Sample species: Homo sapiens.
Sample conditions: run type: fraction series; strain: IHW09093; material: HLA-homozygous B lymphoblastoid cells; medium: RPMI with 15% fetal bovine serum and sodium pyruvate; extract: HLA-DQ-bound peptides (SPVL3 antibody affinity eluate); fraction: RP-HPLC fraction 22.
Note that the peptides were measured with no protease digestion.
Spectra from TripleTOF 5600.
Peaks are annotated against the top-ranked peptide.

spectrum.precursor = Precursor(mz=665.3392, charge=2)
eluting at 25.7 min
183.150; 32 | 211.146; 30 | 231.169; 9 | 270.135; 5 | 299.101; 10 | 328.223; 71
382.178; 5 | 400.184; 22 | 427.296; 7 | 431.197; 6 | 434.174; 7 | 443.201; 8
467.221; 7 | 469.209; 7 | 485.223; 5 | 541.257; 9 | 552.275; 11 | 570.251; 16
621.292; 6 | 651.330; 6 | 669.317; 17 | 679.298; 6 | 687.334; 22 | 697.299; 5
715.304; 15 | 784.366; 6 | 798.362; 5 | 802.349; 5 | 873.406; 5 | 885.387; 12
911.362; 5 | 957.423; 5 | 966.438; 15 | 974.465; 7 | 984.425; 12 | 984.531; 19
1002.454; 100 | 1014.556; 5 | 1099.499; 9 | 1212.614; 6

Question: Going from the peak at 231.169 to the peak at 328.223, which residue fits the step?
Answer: The distance between the peaks is 97.054, which fits the residue mass of proline (P), 97.053.

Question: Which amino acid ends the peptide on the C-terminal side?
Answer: V (valine).

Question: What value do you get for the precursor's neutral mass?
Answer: 1328.664 Da, where the mass equals 2 times (m/z − 1.00728).

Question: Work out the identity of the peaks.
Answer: b9 1002.454, y3 328.223, int. PI-CO 183.150, int. PI 211.146, int. PSSQ 400.184, b6 715.304, b9-H2O 984.425, b8-H2O 885.387, b10 1099.499, y2 231.169, a9 974.465, y4 427.296, b11 1212.614, y10 1014.556, b7 802.349, b6-H2O 697.299

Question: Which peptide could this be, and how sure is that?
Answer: {"WEPSSQSTVPIV": 0.99}

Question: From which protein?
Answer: HLA class I histocompatibility antigen, B alpha chain (HLA-B, P01889), residues 298 to 309.

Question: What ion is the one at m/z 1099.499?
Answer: You are looking at b10 at m/z 1099.499, which corresponds to the first 10 residues (WEPSSQSTVP), charge 1+.